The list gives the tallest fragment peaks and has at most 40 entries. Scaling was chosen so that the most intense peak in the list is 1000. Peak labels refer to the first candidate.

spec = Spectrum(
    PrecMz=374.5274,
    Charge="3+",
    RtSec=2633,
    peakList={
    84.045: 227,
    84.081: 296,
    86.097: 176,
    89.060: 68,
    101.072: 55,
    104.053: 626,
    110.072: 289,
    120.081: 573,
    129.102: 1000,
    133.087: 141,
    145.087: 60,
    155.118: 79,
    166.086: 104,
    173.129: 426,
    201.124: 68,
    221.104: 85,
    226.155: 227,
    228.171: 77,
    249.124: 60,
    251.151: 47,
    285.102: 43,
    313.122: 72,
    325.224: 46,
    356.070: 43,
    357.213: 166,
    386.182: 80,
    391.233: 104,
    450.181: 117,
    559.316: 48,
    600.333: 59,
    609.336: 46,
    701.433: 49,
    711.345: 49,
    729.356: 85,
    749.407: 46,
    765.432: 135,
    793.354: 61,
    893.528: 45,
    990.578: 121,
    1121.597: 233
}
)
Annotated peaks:
ion	m/z
y1	166.09
y2	313.12
y3	450.18
y6	793.35
b2	201.12
b5	559.32
y2-CH4SO	249.12
y3-CH4SO	386.18
y6-CH4SO	729.36
a2	173.13
int. VK	228.17
int. IH	251.15
int. HM(ox)	285.10
int. VKE	357.21
imm E-H2O	84.05
imm K-NH3	84.08
imm L/I	86.10
imm M	104.05
imm H	110.07
imm F	120.08
Candidates, best first:
#1 TVKETIHM(ox)F, 0.99
Modifications: oxidation on M8
Theoretical neutral mass: 1120.5587 Da
Explained intensity: 58%
Protein: WD and tetratricopeptide repeats protein 1 (WDTC1, Q8N5D0)
Precursor neutral mass: 1120.560 Da

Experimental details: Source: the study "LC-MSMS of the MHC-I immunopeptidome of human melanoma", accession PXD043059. The analysed material came from Homo sapiens. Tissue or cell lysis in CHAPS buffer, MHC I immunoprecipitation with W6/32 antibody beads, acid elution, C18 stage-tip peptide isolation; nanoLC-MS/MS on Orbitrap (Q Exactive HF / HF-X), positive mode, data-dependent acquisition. Recorded for this sample: extract: MHC class I immunoprecipitated peptides. Enzyme field: none; sample not digested.